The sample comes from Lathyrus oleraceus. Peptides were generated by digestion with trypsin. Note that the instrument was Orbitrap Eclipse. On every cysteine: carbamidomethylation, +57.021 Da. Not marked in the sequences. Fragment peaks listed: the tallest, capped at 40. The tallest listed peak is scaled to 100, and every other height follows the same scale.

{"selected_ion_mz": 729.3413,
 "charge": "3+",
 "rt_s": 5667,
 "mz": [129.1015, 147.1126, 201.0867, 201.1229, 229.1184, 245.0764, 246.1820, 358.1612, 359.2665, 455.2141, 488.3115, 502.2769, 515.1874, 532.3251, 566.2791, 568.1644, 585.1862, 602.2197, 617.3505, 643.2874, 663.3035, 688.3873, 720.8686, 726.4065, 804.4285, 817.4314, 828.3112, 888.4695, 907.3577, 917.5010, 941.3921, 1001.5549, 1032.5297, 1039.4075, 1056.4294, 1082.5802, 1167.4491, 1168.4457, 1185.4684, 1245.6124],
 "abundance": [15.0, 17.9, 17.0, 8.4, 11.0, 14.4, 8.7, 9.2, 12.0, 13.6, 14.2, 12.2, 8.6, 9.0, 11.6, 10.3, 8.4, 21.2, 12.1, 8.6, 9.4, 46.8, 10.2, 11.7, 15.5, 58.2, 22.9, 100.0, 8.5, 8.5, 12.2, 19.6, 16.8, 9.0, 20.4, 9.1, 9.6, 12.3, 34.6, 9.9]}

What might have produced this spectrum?
1) NGDNNSPELDELAEAEELVK (prob. 99%)

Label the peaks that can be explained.
- y(8), 888.47
- y(7), 817.43
- y(6), 688.39
- b(11), 1185.47
- b(8), 828.31
- b(6), 602.22
- b(10), 1056.43
- y(9), 1001.55
- y(1), 147.11
- internal AE, 201.09
- y(1)-H2O, 129.10
- internal DE, 245.08
- y(4), 488.31
- internal PELD, 455.21
- b(11)-NH3, 1168.45
- b(9), 941.39
- y(5), 617.35
- y(3), 359.27
- internal LD, 229.12
- y(11), 1245.61
- b(11)-H2O, 1167.45
- internal ELD, 358.16
- b(10)-NH3, 1039.41
- y(2), 246.18
- b(5), 515.19
- b(6)-NH3, 585.19
- internal LD-CO, 201.12

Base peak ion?
At m/z 888.4695 the ion is y(8), which denotes the last 8 residues (AEAEELVK), charge 1+.

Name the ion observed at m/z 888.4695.
The peak at m/z 888.4695 is y(8): the last 8 residues (AEAEELVK), charge 1+.

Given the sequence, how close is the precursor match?
Computed m/z 729.3414, giving -0.1 ppm error.

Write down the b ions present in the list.
b5, b6, b8, b9, b10 and b11.